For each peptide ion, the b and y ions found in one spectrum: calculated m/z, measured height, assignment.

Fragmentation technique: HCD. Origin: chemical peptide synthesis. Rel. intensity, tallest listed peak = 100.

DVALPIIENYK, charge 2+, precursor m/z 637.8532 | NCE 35
147.113 (rel. int. 3) = y1
215.103 (rel. int. 80) = b2
286.140 (rel. int. 100) = b3
310.176 (rel. int. 4) = y2
399.224 (rel. int. 4) = b4
424.219 (rel. int. 14) = y3
438.745 (rel. int. 20) = y7++
495.287 (rel. int. 1) = y8++
553.262 (rel. int. 14) = y4
666.346 (rel. int. 21) = y5
779.430 (rel. int. 9) = y6
876.483 (rel. int. 85) = y7
989.567 (rel. int. 5) = y8
1060.604 (rel. int. 7) = y9

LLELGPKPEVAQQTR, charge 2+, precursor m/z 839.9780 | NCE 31
175.119 (rel. int. 6) = y1
227.175 (rel. int. 27) = b2
276.167 (rel. int. 2) = y2
356.218 (rel. int. 30) = b3
404.225 (rel. int. 3) = y3
464.746 (rel. int. 7) = y8++
469.302 (rel. int. 2) = b4
526.324 (rel. int. 2) = b5
528.793 (rel. int. 3) = y9++
532.284 (rel. int. 4) = y4
577.320 (rel. int. 8) = y10++
603.321 (rel. int. 7) = y5
605.831 (rel. int. 30) = y11++
662.373 (rel. int. 49) = y12++
702.389 (rel. int. 9) = y6
726.894 (rel. int. 30) = y13++
751.471 (rel. int. 3) = b7
783.436 (rel. int. 14) = y14++
928.485 (rel. int. 100) = y8
977.567 (rel. int. 2) = b9
1056.580 (rel. int. 7) = y9
1076.635 (rel. int. 2) = b10
1147.672 (rel. int. 2) = b11
1153.632 (rel. int. 39) = y10
1210.654 (rel. int. 46) = y11
1323.738 (rel. int. 10) = y12
1403.789 (rel. int. 2) = b13
1452.781 (rel. int. 7) = y13

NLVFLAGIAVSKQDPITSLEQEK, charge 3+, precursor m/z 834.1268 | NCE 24
228.134 (rel. int. 15) = b2
327.203 (rel. int. 19) = b3
474.271 (rel. int. 5) = b4
522.782 (rel. int. 7) = y9++
587.355 (rel. int. 4) = b5
658.392 (rel. int. 4) = b6
733.373 (rel. int. 2) = y6
751.888 (rel. int. 6) = y13++
801.423 (rel. int. 6) = y14++
834.420 (rel. int. 100) = y7
836.941 (rel. int. 12) = y15++
893.483 (rel. int. 6) = y16++
899.535 (rel. int. 1) = b9
921.994 (rel. int. 31) = y17++
957.513 (rel. int. 24) = y18++
1014.055 (rel. int. 20) = y19++
1044.557 (rel. int. 12) = y9
1087.589 (rel. int. 72) = y20++
1137.123 (rel. int. 49) = y21++

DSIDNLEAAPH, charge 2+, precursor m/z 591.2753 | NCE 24
156.077 (rel. int. 20) = y1
203.066 (rel. int. 24) = b2
253.130 (rel. int. 73) = y2
316.150 (rel. int. 12) = b3
324.167 (rel. int. 40) = y3
376.190 (rel. int. 2) = y7++
395.204 (rel. int. 45) = y4
431.177 (rel. int. 16) = b4
433.704 (rel. int. 2) = y8++
490.246 (rel. int. 29) = y9++
524.246 (rel. int. 98) = y5
533.762 (rel. int. 2) = y10++
545.220 (rel. int. 10) = b5
637.330 (rel. int. 33) = y6
658.304 (rel. int. 17) = b6
751.373 (rel. int. 38) = y7
787.347 (rel. int. 5) = b7
858.384 (rel. int. 4) = b8
866.400 (rel. int. 100) = y8
929.421 (rel. int. 2) = b9
979.484 (rel. int. 13) = y9

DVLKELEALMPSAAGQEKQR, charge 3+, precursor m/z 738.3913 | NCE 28
175.119 (rel. int. 2) = y1
215.103 (rel. int. 10) = b2
328.187 (rel. int. 5) = b3
373.201 (rel. int. 2) = y6++
408.720 (rel. int. 2) = y7++
431.272 (rel. int. 2) = y3
444.238 (rel. int. 5) = y8++
449.748 (rel. int. 8) = b8++
487.754 (rel. int. 2) = y9++
506.290 (rel. int. 5) = b9++
536.281 (rel. int. 100) = y10++
560.315 (rel. int. 2) = y4
585.324 (rel. int. 5) = b5
601.801 (rel. int. 20) = y11++
658.343 (rel. int. 5) = y12++
688.374 (rel. int. 2) = y5
693.862 (rel. int. 8) = y13++
698.408 (rel. int. 5) = b6
745.395 (rel. int. 15) = y6
758.383 (rel. int. 10) = y14++
814.925 (rel. int. 10) = y15++
816.432 (rel. int. 12) = y7
827.451 (rel. int. 5) = b7
879.446 (rel. int. 22) = y16++
887.469 (rel. int. 8) = y8
898.488 (rel. int. 22) = b8
943.494 (rel. int. 10) = y17++
974.501 (rel. int. 8) = y9
1000.036 (rel. int. 2) = y18++
1011.572 (rel. int. 27) = b9
1071.554 (rel. int. 52) = y10
1142.613 (rel. int. 15) = b10
1202.595 (rel. int. 2) = y11

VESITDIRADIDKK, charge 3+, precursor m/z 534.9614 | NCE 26
147.113 (rel. int. 4) = y1
229.118 (rel. int. 43) = b2
275.208 (rel. int. 15) = y2
316.150 (rel. int. 5) = b3
479.788 (rel. int. 19) = y8++
503.319 (rel. int. 2) = y4
537.301 (rel. int. 2) = y9++
587.825 (rel. int. 12) = y10++
644.367 (rel. int. 7) = y11++
687.883 (rel. int. 100) = y12++
752.404 (rel. int. 22) = y13++
1100.558 (rel. int. 3) = b10

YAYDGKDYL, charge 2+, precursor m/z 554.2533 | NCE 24
132.102 (rel. int. 9) = y1
235.108 (rel. int. 62) = b2
295.165 (rel. int. 2) = y2
398.171 (rel. int. 5) = b3
437.203 (rel. int. 14) = y7++
488.706 (rel. int. 2) = b8++
513.198 (rel. int. 4) = b4
538.287 (rel. int. 1) = y4
595.309 (rel. int. 16) = y5
710.336 (rel. int. 29) = y6
813.341 (rel. int. 8) = b7
873.399 (rel. int. 100) = y7
944.436 (rel. int. 26) = y8
976.405 (rel. int. 13) = b8

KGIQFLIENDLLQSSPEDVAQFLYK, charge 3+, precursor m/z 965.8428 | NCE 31
147.113 (rel. int. 21) = y1
299.208 (rel. int. 8) = b3
310.176 (rel. int. 39) = y2
400.755 (rel. int. 3) = b7++
423.260 (rel. int. 17) = y3
427.266 (rel. int. 10) = b4
465.276 (rel. int. 3) = b8++
522.298 (rel. int. 3) = b9++
570.329 (rel. int. 36) = y4
574.335 (rel. int. 17) = b5
579.811 (rel. int. 41) = b10++
605.311 (rel. int. 42) = y10++
636.353 (rel. int. 8) = b11++
648.827 (rel. int. 8) = y11++
687.419 (rel. int. 41) = b6
692.895 (rel. int. 3) = b12++
698.387 (rel. int. 22) = y5
769.424 (rel. int. 40) = y6
800.503 (rel. int. 61) = b7
868.493 (rel. int. 21) = y7
929.545 (rel. int. 24) = b8
983.520 (rel. int. 24) = y8
1112.562 (rel. int. 14) = y9
1158.615 (rel. int. 83) = b10
1161.597 (rel. int. 3) = y20++
1209.615 (rel. int. 100) = y10
1271.699 (rel. int. 56) = b11
1296.647 (rel. int. 25) = y11
1383.679 (rel. int. 39) = y12
1511.738 (rel. int. 6) = y13
1624.822 (rel. int. 3) = y14
1686.906 (rel. int. 4) = b15

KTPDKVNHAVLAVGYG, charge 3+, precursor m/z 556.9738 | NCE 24
230.150 (rel. int. 3) = b2
239.103 (rel. int. 18) = y2
296.124 (rel. int. 9) = y3
395.193 (rel. int. 3) = y4
443.743 (rel. int. 3) = y9++
496.270 (rel. int. 1) = b9++
545.804 (rel. int. 4) = b10++
602.346 (rel. int. 9) = b11++
637.864 (rel. int. 33) = b12++
678.382 (rel. int. 2) = y7
687.399 (rel. int. 29) = b13++
715.909 (rel. int. 100) = b14++
797.441 (rel. int. 1) = b15++

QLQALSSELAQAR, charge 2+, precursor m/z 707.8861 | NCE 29
175.119 (rel. int. 5) = y1
242.150 (rel. int. 19) = b2
246.156 (rel. int. 6) = y2
370.208 (rel. int. 15) = b3
374.215 (rel. int. 8) = y3
441.246 (rel. int. 10) = b4
445.252 (rel. int. 17) = y4
554.330 (rel. int. 4) = b5
558.336 (rel. int. 13) = y5
687.378 (rel. int. 8) = y6
774.410 (rel. int. 36) = y7
861.442 (rel. int. 100) = y8
974.527 (rel. int. 47) = y9
1045.564 (rel. int. 48) = y10
1173.622 (rel. int. 40) = y11

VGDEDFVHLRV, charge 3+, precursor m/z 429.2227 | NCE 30
157.097 (rel. int. 24) = b2
262.669 (rel. int. 10) = y4++
274.187 (rel. int. 21) = y2
385.737 (rel. int. 14) = y6++
387.271 (rel. int. 32) = y3
443.251 (rel. int. 14) = y7++
507.772 (rel. int. 21) = y8++
524.330 (rel. int. 100) = y4
565.285 (rel. int. 21) = y9++
584.791 (rel. int. 9) = b10++
593.796 (rel. int. 79) = y10++
623.399 (rel. int. 50) = y5
770.467 (rel. int. 26) = y6
885.494 (rel. int. 34) = y7

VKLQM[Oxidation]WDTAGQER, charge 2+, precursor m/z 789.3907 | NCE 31
175.119 (rel. int. 35) = y1
228.171 (rel. int. 59) = b2
304.162 (rel. int. 11) = y2
341.255 (rel. int. 35) = b3
432.220 (rel. int. 7) = y3
469.313 (rel. int. 9) = b4
489.242 (rel. int. 35) = y4
545.273 (rel. int. 6) = b9++
555.238 (rel. int. 6) = y9++
560.279 (rel. int. 31) = y5
616.349 (rel. int. 7) = b5
619.267 (rel. int. 6) = y10++
661.326 (rel. int. 87) = y6
675.809 (rel. int. 11) = y11++
739.856 (rel. int. 67) = y12++
776.353 (rel. int. 72) = y7
917.455 (rel. int. 17) = b7
962.433 (rel. int. 100) = y8
1089.540 (rel. int. 7) = b9
1109.468 (rel. int. 61) = y9
1237.527 (rel. int. 48) = y10
1350.611 (rel. int. 57) = y11
1403.662 (rel. int. 6) = b12

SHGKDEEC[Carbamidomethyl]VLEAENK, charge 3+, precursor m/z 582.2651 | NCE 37
147.113 (rel. int. 23) = y1
225.098 (rel. int. 100) = b2
261.156 (rel. int. 78) = y2
263.124 (rel. int. 2) = b5++
282.120 (rel. int. 9) = b3
295.643 (rel. int. 2) = y5++
327.646 (rel. int. 5) = b6++
352.185 (rel. int. 3) = y6++
390.198 (rel. int. 16) = y3
392.167 (rel. int. 10) = b7++
410.215 (rel. int. 5) = b4
461.235 (rel. int. 65) = y4
472.182 (rel. int. 46) = b8++
521.717 (rel. int. 17) = b9++
525.242 (rel. int. 15) = b5
578.259 (rel. int. 5) = b10++
590.278 (rel. int. 68) = y5
642.780 (rel. int. 3) = b11++
654.284 (rel. int. 18) = b6
678.298 (rel. int. 2) = b12++
703.362 (rel. int. 85) = y6
760.849 (rel. int. 5) = y13++
783.327 (rel. int. 19) = b7
802.430 (rel. int. 27) = y7
943.357 (rel. int. 20) = b8
962.461 (rel. int. 12) = y8
1042.426 (rel. int. 12) = b9
1091.504 (rel. int. 2) = y9
1155.510 (rel. int. 2) = b10
1220.546 (rel. int. 2) = y10
1335.573 (rel. int. 3) = y11